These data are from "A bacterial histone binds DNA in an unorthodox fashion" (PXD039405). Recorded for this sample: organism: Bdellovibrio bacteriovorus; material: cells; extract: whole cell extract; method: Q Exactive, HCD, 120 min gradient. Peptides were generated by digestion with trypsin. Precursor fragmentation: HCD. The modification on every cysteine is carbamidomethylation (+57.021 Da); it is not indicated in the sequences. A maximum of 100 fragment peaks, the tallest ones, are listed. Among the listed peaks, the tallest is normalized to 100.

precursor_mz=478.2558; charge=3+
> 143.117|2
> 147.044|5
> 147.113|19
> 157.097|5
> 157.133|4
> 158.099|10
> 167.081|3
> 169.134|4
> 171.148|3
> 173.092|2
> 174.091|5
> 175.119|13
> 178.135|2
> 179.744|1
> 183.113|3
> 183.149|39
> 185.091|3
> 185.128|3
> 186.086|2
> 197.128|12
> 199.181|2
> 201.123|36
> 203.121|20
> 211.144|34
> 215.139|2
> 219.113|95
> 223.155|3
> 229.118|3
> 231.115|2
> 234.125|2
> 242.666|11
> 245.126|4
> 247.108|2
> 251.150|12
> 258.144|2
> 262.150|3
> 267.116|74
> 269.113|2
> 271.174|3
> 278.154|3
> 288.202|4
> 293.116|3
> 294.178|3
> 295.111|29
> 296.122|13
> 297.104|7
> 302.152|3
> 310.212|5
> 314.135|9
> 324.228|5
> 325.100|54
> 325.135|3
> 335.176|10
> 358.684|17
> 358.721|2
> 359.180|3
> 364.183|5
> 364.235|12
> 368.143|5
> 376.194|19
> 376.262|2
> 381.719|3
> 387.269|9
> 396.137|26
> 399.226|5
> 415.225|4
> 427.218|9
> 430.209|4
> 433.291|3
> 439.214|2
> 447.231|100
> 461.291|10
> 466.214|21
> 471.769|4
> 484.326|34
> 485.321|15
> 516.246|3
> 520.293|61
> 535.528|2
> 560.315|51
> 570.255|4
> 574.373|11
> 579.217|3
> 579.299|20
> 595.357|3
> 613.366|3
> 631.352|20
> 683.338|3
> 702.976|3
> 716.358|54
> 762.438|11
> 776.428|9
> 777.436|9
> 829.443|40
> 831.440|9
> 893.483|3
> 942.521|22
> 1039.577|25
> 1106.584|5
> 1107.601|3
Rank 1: YMVPLIHLMGMK
Confidence in the match: near certain, 99%
Modified residues: none
Formula: C66H109N15O14S3
Calculated mass: 1431.7441 Da
Explained intensity: 35%
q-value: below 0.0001
Neutral mass: 1431.746 Da
Peak identities:
147.113 y1
267.116 a2
278.154 y2
295.111 b2
302.152 int LMG
310.212 int VPL
324.228 int PLI
335.176 y3
358.684 y6^2
364.235 int LIH
415.225 y7^2
439.214 int HLMG
461.291 int PLIH
466.214 y4
471.769 y8^2
520.293 y9^2
574.373 int PLIHL
579.299 y5
716.358 y6
829.443 y7
942.521 y8
1039.577 y9